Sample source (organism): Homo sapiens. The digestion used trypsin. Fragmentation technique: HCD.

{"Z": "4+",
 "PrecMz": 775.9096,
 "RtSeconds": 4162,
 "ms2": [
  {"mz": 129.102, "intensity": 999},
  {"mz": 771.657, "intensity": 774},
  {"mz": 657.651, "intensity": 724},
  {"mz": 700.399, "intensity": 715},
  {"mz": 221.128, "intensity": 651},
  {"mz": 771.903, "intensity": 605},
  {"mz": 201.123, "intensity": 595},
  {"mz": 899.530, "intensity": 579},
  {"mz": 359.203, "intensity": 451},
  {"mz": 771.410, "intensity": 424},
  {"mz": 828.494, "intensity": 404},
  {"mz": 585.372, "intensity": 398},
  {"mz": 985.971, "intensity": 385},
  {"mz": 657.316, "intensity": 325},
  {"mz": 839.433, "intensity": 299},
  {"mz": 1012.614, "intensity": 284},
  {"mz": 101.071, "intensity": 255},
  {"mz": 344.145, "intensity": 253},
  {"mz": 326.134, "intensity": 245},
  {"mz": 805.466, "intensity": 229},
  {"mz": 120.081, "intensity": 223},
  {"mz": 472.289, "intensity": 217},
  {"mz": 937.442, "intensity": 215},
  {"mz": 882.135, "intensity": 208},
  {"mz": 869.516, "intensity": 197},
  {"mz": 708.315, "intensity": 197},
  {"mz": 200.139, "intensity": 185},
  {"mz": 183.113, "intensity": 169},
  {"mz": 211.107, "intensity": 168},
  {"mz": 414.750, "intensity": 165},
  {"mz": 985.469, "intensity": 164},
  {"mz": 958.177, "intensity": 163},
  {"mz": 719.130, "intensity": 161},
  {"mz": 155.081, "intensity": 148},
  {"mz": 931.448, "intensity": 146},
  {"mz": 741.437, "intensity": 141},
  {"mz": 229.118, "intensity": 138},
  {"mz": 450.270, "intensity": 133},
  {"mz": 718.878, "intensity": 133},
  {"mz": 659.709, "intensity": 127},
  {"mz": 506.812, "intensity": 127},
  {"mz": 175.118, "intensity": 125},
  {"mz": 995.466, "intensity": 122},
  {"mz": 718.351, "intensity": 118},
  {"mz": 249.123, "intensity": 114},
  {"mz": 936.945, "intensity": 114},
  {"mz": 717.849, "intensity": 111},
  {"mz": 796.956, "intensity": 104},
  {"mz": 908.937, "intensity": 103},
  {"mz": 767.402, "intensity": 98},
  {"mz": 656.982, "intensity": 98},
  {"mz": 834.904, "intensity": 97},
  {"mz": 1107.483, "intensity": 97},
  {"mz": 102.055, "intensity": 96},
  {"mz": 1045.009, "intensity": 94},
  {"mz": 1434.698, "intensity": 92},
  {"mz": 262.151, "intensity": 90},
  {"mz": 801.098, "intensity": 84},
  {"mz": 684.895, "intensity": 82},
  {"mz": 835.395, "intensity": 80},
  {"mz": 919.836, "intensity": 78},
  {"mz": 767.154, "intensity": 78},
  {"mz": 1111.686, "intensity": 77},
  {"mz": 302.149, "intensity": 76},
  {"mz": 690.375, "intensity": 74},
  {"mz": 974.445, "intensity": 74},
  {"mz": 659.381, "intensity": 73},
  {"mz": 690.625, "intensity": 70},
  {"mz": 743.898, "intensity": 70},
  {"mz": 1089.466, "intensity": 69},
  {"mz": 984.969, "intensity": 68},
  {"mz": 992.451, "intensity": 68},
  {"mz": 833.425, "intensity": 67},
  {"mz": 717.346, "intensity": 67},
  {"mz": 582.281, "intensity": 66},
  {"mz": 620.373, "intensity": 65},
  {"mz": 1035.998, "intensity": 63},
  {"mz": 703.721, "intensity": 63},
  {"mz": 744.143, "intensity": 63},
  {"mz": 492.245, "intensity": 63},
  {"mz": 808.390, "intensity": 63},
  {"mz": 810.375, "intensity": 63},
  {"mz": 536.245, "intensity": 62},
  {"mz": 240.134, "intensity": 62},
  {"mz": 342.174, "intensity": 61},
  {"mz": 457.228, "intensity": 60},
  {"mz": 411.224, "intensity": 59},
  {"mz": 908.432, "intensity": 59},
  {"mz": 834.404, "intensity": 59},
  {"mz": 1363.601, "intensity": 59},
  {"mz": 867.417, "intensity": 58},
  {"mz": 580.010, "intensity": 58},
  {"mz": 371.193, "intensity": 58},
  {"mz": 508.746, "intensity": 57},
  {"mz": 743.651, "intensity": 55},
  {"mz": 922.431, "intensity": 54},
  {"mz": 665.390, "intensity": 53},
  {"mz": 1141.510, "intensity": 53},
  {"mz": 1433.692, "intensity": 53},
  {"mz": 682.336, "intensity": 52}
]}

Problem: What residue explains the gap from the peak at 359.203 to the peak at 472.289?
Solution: That is a gap of 113.086, so it matches leucine or isoleucine (L/I) (residue mass 113.084).

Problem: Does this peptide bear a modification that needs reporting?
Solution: No, nothing to report.

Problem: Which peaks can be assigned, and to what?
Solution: 101.07: imm. Q, 102.06: a1+, 175.12: y1+, 200.14: internal AK, 201.12: a2+, 211.11: b2-H2O+, 229.12: b2+, 262.15: y2+, 326.13: b3-H2O+, 342.17: y3-NH3+, 344.15: b3+, 359.20: y3+, 371.19: internal QLE, 414.75: y7++, 450.27: y8++, 457.23: b4+, 472.29: y4+, 506.81: y9++, 580.01: y15+++, 585.37: y5+, 620.37: y11++, 665.39: y17+++, 682.34: b6-H2O+, 684.90: y12++, 700.40: y6+, 703.72: y18+++, 718.88: y24++++, 719.13: y24++++ iso1, 741.44: y13++, 743.65: y25++++, 743.90: y25++++ iso1, 744.14: y25++++ iso2, 771.41: precursor-H2O++++, 771.66: precursor-NH3++++, 771.90: precursor-NH3++++ iso1, 796.96: y14-NH3++, 801.10: y20+++, 805.47: y14++, 810.38: b13++, 828.49: y7+, 869.52: y15++, 882.14: y22+++, 899.53: y8+, 919.84: y23+++, 922.43: b15-H2O++, 931.45: b15++, 958.18: y24+++, 974.45: b8-H2O+, 992.45: b8+, 995.47: b16++, 1012.61: y9+, 1036.00: b17-H2O++, 1045.01: b17++, 1089.47: b9-H2O+, 1107.48: b9+, 1111.69: y10+, 1363.60: b11+

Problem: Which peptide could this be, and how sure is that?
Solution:
1. EVDLKDYEDQQKQLEQVIAKDLLPSR | 0.99